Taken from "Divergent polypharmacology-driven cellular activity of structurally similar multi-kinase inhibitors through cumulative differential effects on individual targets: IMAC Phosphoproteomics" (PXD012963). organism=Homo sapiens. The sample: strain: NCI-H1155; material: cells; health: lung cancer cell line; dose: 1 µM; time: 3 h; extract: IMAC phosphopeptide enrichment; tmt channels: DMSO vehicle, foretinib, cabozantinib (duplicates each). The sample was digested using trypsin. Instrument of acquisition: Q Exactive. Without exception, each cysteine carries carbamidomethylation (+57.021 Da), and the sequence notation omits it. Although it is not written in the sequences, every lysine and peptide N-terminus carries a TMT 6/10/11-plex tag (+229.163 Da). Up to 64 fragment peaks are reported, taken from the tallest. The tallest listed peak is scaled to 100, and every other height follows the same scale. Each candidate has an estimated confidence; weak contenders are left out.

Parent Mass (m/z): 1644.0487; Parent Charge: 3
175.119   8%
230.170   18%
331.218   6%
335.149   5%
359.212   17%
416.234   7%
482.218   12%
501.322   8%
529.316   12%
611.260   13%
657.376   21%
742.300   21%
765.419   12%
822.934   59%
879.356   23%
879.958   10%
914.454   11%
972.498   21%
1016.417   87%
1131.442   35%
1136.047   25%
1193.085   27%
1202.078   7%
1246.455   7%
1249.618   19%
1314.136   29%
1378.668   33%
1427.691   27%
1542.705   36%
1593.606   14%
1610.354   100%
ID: EGIQWEAKEDNS[Phospho]EGEEILEEVGGDLEEEDDHHMEFCR as its M+2 isotope
Match confidence: 0.95
Other contenders: none close
Molecular formula: C198[13C]8H310N51[15N]2O81PS2; Explained intensity: 69%; Bonds covered: 16 of 36; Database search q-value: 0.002; Protein match: Chromodomain-helicase-DNA-binding protein 4 (CHD4, Q14839); Residues: 417-453; Residues the ladder does not order: W5-E6, A7-E9, S12-D29
Fragment ions:
175.119  y1
230.170  intact tag
331.218  a1
335.149  y2
359.212  b1
416.234  b2
482.218  y3
501.322  a3
529.316  b3
611.260  y4
657.376  b4
742.300  y5
765.419  b9++
822.934  b10++
879.356  y6
879.958  b11++
972.498  b6
1016.417  y7
1131.442  y8
1193.085  b17-H3PO4++
1249.618  b18-H3PO4++
1314.136  b19-H3PO4++
1378.668  b20-H3PO4++